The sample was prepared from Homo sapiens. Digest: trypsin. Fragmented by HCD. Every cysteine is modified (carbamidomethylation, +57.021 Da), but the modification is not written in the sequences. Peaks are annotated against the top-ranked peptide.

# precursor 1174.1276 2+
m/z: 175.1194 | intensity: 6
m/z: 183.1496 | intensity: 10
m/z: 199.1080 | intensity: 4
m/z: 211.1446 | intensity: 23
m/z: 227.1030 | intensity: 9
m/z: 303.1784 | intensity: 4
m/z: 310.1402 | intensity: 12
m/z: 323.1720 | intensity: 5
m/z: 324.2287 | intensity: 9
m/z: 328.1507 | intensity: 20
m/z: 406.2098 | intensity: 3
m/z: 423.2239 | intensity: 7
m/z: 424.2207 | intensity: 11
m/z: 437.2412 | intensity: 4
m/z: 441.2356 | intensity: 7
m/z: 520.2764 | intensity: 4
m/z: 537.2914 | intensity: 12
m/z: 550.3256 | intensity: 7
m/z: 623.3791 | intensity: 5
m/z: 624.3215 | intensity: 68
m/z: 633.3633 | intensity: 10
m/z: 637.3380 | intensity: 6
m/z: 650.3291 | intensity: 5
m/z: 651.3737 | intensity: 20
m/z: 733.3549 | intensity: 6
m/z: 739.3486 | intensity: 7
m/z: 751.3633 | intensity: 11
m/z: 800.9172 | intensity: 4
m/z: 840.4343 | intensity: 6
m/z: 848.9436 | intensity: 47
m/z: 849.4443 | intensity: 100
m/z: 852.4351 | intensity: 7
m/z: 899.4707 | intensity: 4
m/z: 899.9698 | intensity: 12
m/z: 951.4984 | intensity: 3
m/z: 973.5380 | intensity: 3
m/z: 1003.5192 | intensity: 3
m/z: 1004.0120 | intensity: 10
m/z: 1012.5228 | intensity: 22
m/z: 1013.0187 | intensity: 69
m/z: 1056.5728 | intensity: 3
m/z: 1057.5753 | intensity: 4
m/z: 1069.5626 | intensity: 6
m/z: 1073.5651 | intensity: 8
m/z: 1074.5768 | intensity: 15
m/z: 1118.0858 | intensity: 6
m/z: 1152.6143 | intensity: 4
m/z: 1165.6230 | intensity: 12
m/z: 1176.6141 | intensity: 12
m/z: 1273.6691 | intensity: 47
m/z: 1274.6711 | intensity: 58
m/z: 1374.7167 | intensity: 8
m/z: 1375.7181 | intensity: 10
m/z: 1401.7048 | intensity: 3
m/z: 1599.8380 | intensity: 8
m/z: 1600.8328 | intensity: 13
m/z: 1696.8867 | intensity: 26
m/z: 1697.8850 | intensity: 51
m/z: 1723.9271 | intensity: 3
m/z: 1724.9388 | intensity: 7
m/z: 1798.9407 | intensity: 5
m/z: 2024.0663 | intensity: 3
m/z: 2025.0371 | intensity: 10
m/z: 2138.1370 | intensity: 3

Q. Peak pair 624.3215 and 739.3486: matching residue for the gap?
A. The residue mass of aspartate (D) is 115.0269, which matches the gap of 115.0271.

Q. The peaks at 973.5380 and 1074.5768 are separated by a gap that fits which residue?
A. The observed gap, 101.0388, agrees with the residue mass of threonine (T), 101.0477.

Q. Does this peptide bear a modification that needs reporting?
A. No modification to report.

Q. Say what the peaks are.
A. 175.12: y1; 183.15: a2; 199.11: int. TP; 211.14: b2; 227.10: int. PE; 303.18: y2; 310.14: int. PET-H2O; 323.17: int. PPQ; 324.23: b3; 328.15: int. PET; 424.22: int. TPPQ; 437.24: int. PIPE; 441.24: int. IPET; 537.29: y4; 550.33: b5; 623.38: a6; 624.32: y5; 633.36: b6-H2O; 637.34: y11++; 651.37: b6; 739.35: y6; 840.43: y15-NH3++; 848.94: y15++; 852.44: y7; 899.47: y16++; 951.50: y8; 973.54: b9; 1003.52: y18-H2O++; 1004.01: y18-NH3++; 1012.52: y18++; 1056.57: b10-H2O; 1057.58: b10-H2O iso1; 1074.58: b10; 1165.62: prec-NH3++; 1176.61: y10; 1273.67: y11; 1274.67: y11 iso1; 1374.72: y12; 1375.72: y12 iso1; 1599.84: y14; 1600.83: y14 iso1; 1696.89: y15; 1697.89: y15 iso1; 1723.93: b16

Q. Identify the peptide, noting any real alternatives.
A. IPIPETPPQTPPQVLDSPHQR
Probability: 99%
Also possible: none